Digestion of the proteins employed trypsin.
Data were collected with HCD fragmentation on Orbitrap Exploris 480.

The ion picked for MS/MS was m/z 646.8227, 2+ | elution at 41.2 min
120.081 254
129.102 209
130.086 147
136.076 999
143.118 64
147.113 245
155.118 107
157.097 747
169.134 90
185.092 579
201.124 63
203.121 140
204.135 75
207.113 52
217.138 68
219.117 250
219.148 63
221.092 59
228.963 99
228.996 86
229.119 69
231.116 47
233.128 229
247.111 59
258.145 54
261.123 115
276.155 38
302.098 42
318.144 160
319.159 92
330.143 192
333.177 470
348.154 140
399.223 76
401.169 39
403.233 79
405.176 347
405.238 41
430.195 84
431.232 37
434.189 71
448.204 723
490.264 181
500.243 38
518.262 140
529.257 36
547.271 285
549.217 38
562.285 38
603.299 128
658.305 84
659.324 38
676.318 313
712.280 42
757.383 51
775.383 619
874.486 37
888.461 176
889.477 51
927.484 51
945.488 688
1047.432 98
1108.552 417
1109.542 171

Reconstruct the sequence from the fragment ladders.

The neutral mass of the precursor (m/z 646.8227, 2+) is 1291.631 Da.

y series, reading in from the C-terminus, initial value water plus a proton (19.018):
y1 147.113: +128.095 = K
y2 276.155: +129.042 = E
y3 333.177: +57.022 = G
y4 448.204: +115.027 = maybe D
y5 547.271: +99.067 = V
y6 676.318: +129.047 = E
y7 775.383: +99.065 = V
y8 888.461: +113.078 = L/I
y9 945.488: +57.027 = G
y10 1108.552: +163.064 = Y
Step from the last y ion to MH+: 184.09 = a gap, perhaps P + S

With a proton (1.007) as the starting point, the b ladder from the N-terminus reads:
b2 185.092: +184.085 = a gap, perhaps P + S
b3 348.154: +163.062 = Y
b4 405.176: +57.022 = G
b5 518.262: +113.086 = L/I

Reading, N- to C-terminus: <184.085>YGLVEV<115.027>GEK (unresolved stretches are given as masses). L is written for L/I.

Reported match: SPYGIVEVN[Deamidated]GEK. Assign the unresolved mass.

SP weighs 184.085, for the gap of 184.085.
N[Deamidated] weighs 115.027, for the gap of 115.027.
Peptide mass: 1291.630 Da (calculated).

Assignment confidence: 0.99
Identified fragments:
- y1, 147.11
- y2, 276.16
- y3, 333.18
- y4, 448.20
- y5, 547.27
- y6, 676.32
- y7, 775.38
- y8, 888.46
- y9, 945.49
- y10, 1108.55
- b2, 185.09
- b3, 348.15
- b4, 405.18
- b5, 518.26
- y1-H2O, 129.10
- y1-NH3, 130.09
- y2-H2O, 258.15
- y4-H2O, 430.20
- y5-H2O, 529.26
- y6-H2O, 658.31
- y9-H2O, 927.48
- b3-H2O, 330.14
- a2, 157.10
- a5, 490.26
- VE-CO internal, 201.12
- YG internal, 221.09
- VE internal, 229.12
- PY-CO internal, 233.13
- PY internal, 261.12
- N[Deamidated]GE internal, 302.10
- PYG internal, 318.14
- GIVE internal, 399.22
- EVN[Deamidated]G internal, 401.17
- PYGI internal, 431.23
- Imm-Y, 136.08